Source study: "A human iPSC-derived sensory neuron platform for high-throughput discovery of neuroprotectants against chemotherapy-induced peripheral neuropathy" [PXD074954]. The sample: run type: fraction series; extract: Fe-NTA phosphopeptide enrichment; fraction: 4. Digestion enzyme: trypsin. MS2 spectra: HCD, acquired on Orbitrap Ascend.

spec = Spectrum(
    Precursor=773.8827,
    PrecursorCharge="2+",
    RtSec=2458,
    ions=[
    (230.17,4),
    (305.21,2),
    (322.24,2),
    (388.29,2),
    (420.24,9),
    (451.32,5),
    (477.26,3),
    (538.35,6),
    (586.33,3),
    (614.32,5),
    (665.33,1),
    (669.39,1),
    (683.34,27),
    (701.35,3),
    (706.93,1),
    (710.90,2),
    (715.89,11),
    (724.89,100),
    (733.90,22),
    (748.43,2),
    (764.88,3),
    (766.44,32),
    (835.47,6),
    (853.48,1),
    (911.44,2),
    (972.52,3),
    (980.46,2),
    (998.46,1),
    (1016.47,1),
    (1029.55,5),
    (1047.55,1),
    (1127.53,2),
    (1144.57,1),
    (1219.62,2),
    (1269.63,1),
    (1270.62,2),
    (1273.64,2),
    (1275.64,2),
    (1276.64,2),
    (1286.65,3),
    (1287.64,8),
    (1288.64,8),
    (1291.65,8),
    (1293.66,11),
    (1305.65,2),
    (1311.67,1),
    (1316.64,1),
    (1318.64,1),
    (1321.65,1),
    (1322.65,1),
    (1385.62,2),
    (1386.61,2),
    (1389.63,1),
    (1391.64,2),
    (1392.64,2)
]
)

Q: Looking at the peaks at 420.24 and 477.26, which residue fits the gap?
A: The interval measures 57.02 and matches glycine (G), residue mass 57.02.

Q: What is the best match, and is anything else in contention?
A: (+304.21)-DGHS(+79.97)PMSK(+304.21) - 99%

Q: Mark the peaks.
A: intact tag (305.21); b1+ (420.24); y1+ (451.32); b2+ (477.26); y2+ (538.35); a3+ (586.33); b3+ (614.32); y3+ (669.39); b4-H3PO4+ (683.34); parent-H3PO4++ (724.89); y4-H2O+ (748.43); parent-H2O++ (764.88); y4+ (766.44); y5-H3PO4+ (835.47); b6-H3PO4+ (911.44); y6-H3PO4+ (972.52); b7-H3PO4+ (998.46); y7-H3PO4+ (1029.55); y7+ (1127.53)

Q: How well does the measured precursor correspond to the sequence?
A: With a calculated m/z of 773.8827, the error comes to 0.0 ppm.

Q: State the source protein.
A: Microtubule-associated protein 1A (MAP1A, P78559), residues 2661 to 2668.